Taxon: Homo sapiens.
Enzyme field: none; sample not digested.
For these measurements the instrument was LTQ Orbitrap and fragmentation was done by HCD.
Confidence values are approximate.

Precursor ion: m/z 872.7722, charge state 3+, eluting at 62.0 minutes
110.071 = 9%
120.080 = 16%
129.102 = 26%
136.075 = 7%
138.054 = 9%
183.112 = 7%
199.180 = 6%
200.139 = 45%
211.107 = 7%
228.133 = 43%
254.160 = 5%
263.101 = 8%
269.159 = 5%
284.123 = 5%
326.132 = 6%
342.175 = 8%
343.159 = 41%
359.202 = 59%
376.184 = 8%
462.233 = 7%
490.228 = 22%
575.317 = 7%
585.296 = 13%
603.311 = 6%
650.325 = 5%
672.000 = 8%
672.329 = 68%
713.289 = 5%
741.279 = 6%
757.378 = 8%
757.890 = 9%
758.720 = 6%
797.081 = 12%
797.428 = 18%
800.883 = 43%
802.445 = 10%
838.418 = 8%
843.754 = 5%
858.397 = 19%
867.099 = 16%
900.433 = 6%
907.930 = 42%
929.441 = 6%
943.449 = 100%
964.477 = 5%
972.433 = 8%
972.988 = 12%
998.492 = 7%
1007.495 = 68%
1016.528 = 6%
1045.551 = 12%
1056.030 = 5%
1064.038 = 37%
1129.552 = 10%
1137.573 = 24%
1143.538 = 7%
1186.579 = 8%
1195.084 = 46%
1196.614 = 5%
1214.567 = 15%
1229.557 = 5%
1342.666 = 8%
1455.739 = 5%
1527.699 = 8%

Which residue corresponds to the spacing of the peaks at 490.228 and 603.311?
A residue mass of 113.084, that of leucine or isoleucine (L/I), matches the observed gap of 113.083.

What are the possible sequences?
NLDFLKAVDTNRASVGQDSPEPRS, near certain, 99%

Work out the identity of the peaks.
120.080 F immonium
200.139 a(2)
211.107 b(2)-NH3
228.133 b(2)
254.160 internal-PR
263.101 internal-DF
326.132 b(3)-NH3
342.175 y(3)-NH3
343.159 b(3)
359.202 y(3)
376.184 internal-LDF
462.233 a(4)
490.228 b(4)
575.317 a(5)
585.296 y(5)
603.311 b(5)
672.329 y(6)
758.720 y(21) 3+
800.883 y(15) 2+
802.445 b(7)
858.397 y(16) 2+
867.099 p-NH3 3+
907.930 y(17) 2+
943.449 y(18) 2+
964.477 b(18)-NH3 2+
972.433 y(9)
972.988 b(18) 2+
998.492 y(19)-H2O 2+
1007.495 y(19) 2+
1016.528 b(9)
1056.030 b(20)-H2O 2+
1064.038 y(20) 2+
1129.552 b(21) 2+
1137.573 y(21) 2+
1186.579 y(22)-NH3 2+
1195.084 y(22) 2+